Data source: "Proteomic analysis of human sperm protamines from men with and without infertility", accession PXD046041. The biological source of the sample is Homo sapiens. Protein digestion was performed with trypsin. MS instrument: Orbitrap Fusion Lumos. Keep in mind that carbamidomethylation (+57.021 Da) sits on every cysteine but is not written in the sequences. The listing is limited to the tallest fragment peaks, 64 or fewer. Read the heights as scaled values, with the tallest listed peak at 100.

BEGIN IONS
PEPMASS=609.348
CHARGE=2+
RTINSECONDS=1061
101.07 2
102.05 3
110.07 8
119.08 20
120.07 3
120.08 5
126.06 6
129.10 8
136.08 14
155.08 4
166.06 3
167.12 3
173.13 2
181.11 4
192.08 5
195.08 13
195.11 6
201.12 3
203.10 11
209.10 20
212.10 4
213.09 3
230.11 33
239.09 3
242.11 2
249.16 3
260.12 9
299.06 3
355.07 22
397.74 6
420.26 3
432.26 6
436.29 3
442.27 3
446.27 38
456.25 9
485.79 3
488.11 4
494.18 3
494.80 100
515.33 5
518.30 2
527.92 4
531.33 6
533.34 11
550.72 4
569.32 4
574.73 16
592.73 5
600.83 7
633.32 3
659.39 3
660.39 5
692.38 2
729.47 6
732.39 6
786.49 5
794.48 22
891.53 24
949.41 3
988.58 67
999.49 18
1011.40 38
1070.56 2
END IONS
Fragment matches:
203.10	y2 +PS
260.12	y3 +G
456.25	y5 +PV
794.48	y8 +PKL
397.74	y8++
891.53	y9 +P
446.27	y9++
988.58	y10 +P
494.80	y10++
230.11	b2 +TQ
242.11	y3-H2O
485.79	y10-H2O++
212.10	b2-H2O
213.09	b2-NH3
600.83	precursor-NH3++
155.08	internal GP
167.12	internal PP-CO
195.11	internal PP
420.26	internal PPPK
436.29	internal PPKL
533.34	internal PPPKL
101.07	immonium Q
Interpretation: TQPPPKLPVGPS [secure]
Mods: none
Molecular formula: C56H92N14O16
Calculated monoisotopic mass: 1216.6816 Da
Intensity explained: 55%
Backbone bonds with an ion: 6 of 11
From protein: NADH dehydrogenase [ubiquinone] 1 alpha subcomplex subunit 7 (NDUFA7, O95182)
Organism: Homo sapiens
Measured neutral mass: 1216.681 Da